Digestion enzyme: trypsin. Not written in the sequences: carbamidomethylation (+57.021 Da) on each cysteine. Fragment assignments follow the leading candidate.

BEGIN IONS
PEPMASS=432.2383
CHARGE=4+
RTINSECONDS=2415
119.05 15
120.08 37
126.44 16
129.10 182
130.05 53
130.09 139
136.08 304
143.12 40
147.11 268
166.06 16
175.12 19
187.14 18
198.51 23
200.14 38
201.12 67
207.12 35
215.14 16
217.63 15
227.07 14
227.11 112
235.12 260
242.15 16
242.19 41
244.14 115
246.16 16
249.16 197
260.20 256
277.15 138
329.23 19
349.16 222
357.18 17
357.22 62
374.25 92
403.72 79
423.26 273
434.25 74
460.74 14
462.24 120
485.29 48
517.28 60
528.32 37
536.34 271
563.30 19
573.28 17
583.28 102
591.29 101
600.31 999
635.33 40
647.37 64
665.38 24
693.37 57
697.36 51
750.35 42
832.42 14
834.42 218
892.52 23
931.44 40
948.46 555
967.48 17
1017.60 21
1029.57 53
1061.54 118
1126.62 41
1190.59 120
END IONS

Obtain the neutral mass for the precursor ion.
1724.924 Da; that is (m/z − 1.00728) times 4.

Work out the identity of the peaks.
600.31	b5
948.46	b8
136.08	Imm-Y
423.26	y3
536.34	y4
147.11	y1
235.12	internal PH
260.20	y2
349.16	internal PHN
834.42	b7
249.16	internal LY-28
129.10	y1-18
130.09	y1-17
277.15	internal LY
462.24	internal PHNI
1190.59	b10
1061.54	b9
244.14	b2
227.11	b2-17
583.28	b5-17
591.29	internal PHNIE
647.37	y5-18
357.22	b3
1029.57	y8
697.36	b6
485.29	b4
1126.62	y9
242.19	y2-18
931.44	b8-17
207.12	internal PH-28
665.38	y5
892.52	y7
329.23	a3
357.18	internal IQD
242.15	internal IQ

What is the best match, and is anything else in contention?
SRIQDPHNIELYLK
Estimated probability: 99%

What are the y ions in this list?
y1, y2, y3, y4, y5, y7, y8 and y9.

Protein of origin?
Fumarylacetoacetase-like C-terminal domain-containing protein (SMACR_02997, A0A8S8ZZJ4), residues 142 to 155.